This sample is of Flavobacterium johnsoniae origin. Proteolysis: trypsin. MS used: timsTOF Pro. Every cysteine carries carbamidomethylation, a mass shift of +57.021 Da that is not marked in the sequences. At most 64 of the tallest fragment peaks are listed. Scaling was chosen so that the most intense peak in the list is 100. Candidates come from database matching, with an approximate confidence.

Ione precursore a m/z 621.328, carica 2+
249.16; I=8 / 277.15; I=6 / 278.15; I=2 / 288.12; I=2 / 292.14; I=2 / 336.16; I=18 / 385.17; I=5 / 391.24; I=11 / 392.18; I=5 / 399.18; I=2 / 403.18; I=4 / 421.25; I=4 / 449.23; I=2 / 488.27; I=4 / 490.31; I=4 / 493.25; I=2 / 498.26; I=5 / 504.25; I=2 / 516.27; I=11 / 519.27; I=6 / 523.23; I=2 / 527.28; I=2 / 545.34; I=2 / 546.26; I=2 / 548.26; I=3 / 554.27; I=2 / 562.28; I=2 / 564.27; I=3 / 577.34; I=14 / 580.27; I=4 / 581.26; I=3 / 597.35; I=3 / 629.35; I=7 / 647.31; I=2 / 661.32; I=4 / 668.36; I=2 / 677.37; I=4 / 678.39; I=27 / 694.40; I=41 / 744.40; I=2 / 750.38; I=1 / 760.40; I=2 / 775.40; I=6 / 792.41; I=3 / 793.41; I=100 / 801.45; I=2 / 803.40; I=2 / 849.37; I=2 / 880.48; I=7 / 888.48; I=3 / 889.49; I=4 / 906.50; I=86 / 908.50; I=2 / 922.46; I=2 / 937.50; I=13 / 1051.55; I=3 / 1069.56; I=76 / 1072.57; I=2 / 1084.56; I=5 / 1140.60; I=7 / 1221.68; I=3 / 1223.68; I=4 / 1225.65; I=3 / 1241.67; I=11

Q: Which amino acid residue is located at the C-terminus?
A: K = lysine.

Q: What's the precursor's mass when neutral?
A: In daltons, 1240.641, from (m/z − 1.00728) × 2.

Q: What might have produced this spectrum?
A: TAYIDTSVLMK (99%)

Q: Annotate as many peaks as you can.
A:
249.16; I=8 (?) / 277.15; I=6 (int. YI) / 278.15; I=2 (y2) / 288.12; I=2 (?) / 292.14; I=2 (?) / 336.16; I=18 (b3) / 385.17; I=5 (?) / 391.24; I=11 (y3) / 392.18; I=5 (?) / 399.18; I=2 (?) / 403.18; I=4 (int. DTSV) / 421.25; I=4 (?) / 449.23; I=2 (?) / 488.27; I=4 (?) / 490.31; I=4 (y4) / 493.25; I=2 (?) / 498.26; I=5 (?) / 504.25; I=2 (?) / 516.27; I=11 (?) / 519.27; I=6 (?) / 523.23; I=2 (?) / 527.28; I=2 (?) / 545.34; I=2 (?) / 546.26; I=2 (b5-H2O) / 548.26; I=3 (?) / 554.27; I=2 (?) / 562.28; I=2 (?) / 564.27; I=3 (b5) / 577.34; I=14 (y5) / 580.27; I=4 (?) / 581.26; I=3 (?) / 597.35; I=3 (?) / 629.35; I=7 (?) / 647.31; I=2 (b6-H2O) / 661.32; I=4 (?) / 668.36; I=2 (?) / 677.37; I=4 (?) / 678.39; I=27 (y6) / 694.40; I=41 (?) / 744.40; I=2 (?) / 750.38; I=1 (?) / 760.40; I=2 (?) / 775.40; I=6 (y7-H2O) / 792.41; I=3 (?) / 793.41; I=100 (y7) / 801.45; I=2 (?) / 803.40; I=2 (?) / 849.37; I=2 (?) / 880.48; I=7 (?) / 888.48; I=3 (y8-H2O) / 889.49; I=4 (?) / 906.50; I=86 (y8) / 908.50; I=2 (?) / 922.46; I=2 (?) / 937.50; I=13 (?) / 1051.55; I=3 (y9-H2O) / 1069.56; I=76 (y9) / 1072.57; I=2 (?) / 1084.56; I=5 (?) / 1140.60; I=7 (y10) / 1221.68; I=3 (?) / 1223.68; I=4 (?) / 1225.65; I=3 (?) / 1241.67; I=11 (?)
Likely also present: GVFGWPAIHTR (2+), giving 597.35 [y5] | 694.40 [y6] | 880.48 [y7] | 937.50 [y8] | 1084.56 [y9]